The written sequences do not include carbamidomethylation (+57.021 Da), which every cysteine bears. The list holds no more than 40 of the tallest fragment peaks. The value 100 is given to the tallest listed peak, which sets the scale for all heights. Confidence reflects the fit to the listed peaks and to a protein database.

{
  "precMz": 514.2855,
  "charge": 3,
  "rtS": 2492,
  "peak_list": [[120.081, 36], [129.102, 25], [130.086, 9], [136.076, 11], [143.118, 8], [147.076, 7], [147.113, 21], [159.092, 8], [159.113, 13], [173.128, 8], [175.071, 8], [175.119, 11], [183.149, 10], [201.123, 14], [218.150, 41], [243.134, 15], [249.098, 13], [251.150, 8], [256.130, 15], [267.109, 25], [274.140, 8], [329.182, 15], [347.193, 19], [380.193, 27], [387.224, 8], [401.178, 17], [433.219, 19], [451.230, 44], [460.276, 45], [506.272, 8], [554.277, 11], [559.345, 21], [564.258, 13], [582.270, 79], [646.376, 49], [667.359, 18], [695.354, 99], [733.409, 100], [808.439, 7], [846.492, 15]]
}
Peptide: EHLAMLLSSVLEAK (99%)
Chemical formula: C68H117N17O21S | Source protein: TNF receptor-associated factor 2 (TRAF2, Q12933) | Protein's organism: Homo sapiens | Observed mass: 1539.835 Da
Fragment matches: y1+ +K = 147.113, y2+ +A = 218.150, y3+ +E = 347.193, y4+ +L = 460.276, y5+ +V = 559.345, y6+ +S = 646.376, y7+ +S = 733.409, y8+ +L = 846.492, b2+ +EH = 267.109, b3+ +L = 380.193, b4+ +A = 451.230, b5+ +M = 582.270, b6+ +L = 695.354, b7+ +L = 808.439, y1-H2O+ = 129.102, y1-NH3+ = 130.086, y2-NH3+ = 201.123, y3-H2O+ = 329.182, b2-H2O+ = 249.098, b4-H2O+ = 433.219, b5-H2O+ = 564.258, a5+ = 554.277, a6+ = 667.359, internal SS-CO = 147.076, internal SS = 175.071, internal LE = 243.134, internal HL = 251.150, internal SSV-H2O = 256.130, internal SSV = 274.140, internal LSSV = 387.224

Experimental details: Species sampled: Homo sapiens. Experimental condition: material: stress granule immunoprecipitate; genotype: FUS P525L; treatment: anti-GFP pull-down (GFP-G3BP1); stress: sodium arsenite 0.5 mM. Proteolytic enzyme: trypsin. Note that the data were acquired on Orbitrap Exploris 480 with HCD fragmentation.